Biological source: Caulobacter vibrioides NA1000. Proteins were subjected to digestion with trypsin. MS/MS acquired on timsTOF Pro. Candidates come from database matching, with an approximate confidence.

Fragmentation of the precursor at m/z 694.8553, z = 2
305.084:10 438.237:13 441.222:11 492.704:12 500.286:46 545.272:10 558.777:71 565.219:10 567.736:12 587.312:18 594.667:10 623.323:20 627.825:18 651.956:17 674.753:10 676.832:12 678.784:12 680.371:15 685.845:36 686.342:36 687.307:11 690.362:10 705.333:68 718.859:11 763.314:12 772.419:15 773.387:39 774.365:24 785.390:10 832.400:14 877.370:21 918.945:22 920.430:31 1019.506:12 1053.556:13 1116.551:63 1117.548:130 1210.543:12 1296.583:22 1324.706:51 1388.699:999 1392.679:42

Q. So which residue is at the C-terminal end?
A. Arginine, i.e. R.

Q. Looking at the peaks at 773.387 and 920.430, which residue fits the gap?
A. The gap equals 147.043 and corresponds to methionine (M) with oxidation, which has a residue mass of 147.035.

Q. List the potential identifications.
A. GSKPVM(ox)WSPVER
Probability: 0.99

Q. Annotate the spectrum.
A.
y4: 500.29
y5 +S: 587.31
y6 +W: 773.39
y7 +M(ox): 920.43
y8 +V: 1019.51
y9 +P: 1116.55
y9++: 558.78
prec-H2O++: 685.85
prec-NH3++: 686.34
prec: 1388.70

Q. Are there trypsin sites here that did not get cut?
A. No missed cleavages.